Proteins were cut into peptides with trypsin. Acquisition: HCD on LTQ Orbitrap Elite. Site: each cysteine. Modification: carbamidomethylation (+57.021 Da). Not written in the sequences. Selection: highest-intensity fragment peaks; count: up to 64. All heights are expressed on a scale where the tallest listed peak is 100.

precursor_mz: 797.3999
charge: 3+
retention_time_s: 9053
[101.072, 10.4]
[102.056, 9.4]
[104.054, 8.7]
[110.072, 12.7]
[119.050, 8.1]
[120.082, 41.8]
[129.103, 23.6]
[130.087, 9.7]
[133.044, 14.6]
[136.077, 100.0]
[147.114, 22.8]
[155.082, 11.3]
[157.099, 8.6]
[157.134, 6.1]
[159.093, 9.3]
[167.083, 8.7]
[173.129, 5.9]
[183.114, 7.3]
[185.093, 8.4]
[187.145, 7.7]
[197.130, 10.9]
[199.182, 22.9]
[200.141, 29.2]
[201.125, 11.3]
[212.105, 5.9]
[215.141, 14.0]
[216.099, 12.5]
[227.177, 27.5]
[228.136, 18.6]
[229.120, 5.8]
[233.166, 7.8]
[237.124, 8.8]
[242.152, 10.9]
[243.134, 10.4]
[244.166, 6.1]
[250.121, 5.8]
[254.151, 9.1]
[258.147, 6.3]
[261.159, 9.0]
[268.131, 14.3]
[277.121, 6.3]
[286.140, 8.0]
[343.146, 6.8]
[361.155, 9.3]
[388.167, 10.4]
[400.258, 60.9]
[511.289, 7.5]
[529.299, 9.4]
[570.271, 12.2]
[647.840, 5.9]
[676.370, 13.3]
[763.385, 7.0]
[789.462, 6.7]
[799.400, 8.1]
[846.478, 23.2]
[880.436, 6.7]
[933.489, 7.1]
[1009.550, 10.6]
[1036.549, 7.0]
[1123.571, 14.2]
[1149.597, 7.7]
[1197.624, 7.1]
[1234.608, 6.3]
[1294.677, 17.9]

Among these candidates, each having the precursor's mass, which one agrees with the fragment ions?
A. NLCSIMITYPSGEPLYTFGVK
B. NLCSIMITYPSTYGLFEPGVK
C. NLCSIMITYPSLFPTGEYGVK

B - NLCSIMITYPSTYGLFEPGVK.

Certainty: confident, 99%
What each peak is: 147.11 [y(1) +K]; 400.26 [y(4) +PGV]; 529.30 [y(5) +E]; 676.37 [y(6) +F]; 789.46 [y(7) +L]; 846.48 [y(8) +G]; 1009.55 [y(9) +Y]; 1197.62 [y(11) +ST]; 1294.68 [y(12) +P]; 647.84 [y(12)++]; 228.14 [b(2) +NL]; 388.17 [b(3) +C]; 129.10 [y(1)-H2O]; 130.09 [y(1)-NH3]; 511.29 [y(5)-H2O]; 570.27 [b(5)-H2O]; 200.14 [a(2)]; 155.08 [PG internal]; 157.10 [GV internal]; 167.08 [PS-H2O internal]; 173.13 [SI-CO internal]; 183.11 [SI-H2O internal]; 185.09 [PS internal]; 187.15 [IT-CO internal]; 197.13 [IT-H2O internal]; 201.13 [SI internal]; 215.14 [IT internal]; 233.17 [LF-CO internal]; 254.15 [PGV internal]; 261.16 [LF internal]; 268.13 [PST-H2O internal]; 277.12 [FE internal]; 286.14 [PST internal]; 343.15 [LCS-H2O internal]; 361.16 [LCS internal]; 102.06 [E immonium]; 104.05 [M immonium]; 120.08 [F immonium]; 133.04 [C(cam) immonium]; 136.08 [Y immonium]